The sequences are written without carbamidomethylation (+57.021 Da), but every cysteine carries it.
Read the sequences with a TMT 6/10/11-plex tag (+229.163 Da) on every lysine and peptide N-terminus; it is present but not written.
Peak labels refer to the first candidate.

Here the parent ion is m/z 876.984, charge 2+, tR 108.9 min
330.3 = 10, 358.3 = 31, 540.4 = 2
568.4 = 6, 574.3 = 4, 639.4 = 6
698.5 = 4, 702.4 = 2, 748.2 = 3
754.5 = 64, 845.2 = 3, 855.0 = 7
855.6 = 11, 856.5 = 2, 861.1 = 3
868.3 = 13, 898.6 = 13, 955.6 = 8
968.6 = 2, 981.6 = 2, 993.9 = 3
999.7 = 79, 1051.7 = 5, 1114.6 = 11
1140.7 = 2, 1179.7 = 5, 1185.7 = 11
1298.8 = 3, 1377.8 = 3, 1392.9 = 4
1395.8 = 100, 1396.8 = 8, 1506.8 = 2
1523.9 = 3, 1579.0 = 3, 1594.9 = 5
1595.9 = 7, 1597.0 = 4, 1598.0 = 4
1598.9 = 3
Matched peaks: y5 at 574.3; y6 +Q at 702.4; y8 +PV at 898.6; y9 +T at 999.7; y10 +D at 1114.6; y11 +A at 1185.7; y12 +L at 1298.8; y13 +P at 1395.8; y13++ at 698.5; b1 +Q at 358.3; b3 +PL at 568.4; b4 +A at 639.4; b5 +D at 754.5; b6 +T at 855.6; b8 +PV at 1051.7; b9 +Q at 1179.7; b12 +GGV at 1392.9; b13 +W at 1579.0; y9-H2O at 981.6; y13-H2O at 1377.8; a1 at 330.3; a3 at 540.4; precursor-H2O++ at 868.3; b6 isotope at 856.5; y13 isotope at 1396.8
Putative peptide: QPLADTPVQGGVWR - 0.99
Modifications: only the fixed ones; Molecular formula: C76[13C]4H126N21[15N]O22; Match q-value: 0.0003; Source protein: Diphthine methyltransferase (DPH7, Q9BTV6); Protein positions: 274-287; Species: Homo sapiens; Measured neutral mass: 1751.953 Da; Order not fixed by the main ion series: P7-V8, G10-V12

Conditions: In terms of species, the sample is from Homo sapiens. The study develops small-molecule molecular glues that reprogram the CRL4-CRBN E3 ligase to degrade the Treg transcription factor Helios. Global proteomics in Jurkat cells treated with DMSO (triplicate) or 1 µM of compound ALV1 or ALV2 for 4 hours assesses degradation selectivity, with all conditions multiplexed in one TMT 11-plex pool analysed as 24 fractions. Sample conditions: run type: fraction series; strain: Jurkat; material: cells; health: T-cell acute lymphoblastic leukemia cell line; time: 4 hours; tmt channels: vehicle (DMSO) x3, ALV1 1 µM, ALV2 1 µM; fraction: 13. The proteins underwent trypsin digestion. The instrument was Orbitrap Fusion Lumos, and the fragmentation method was CID. The fragment scans are low resolution (about ±0.5 m/z).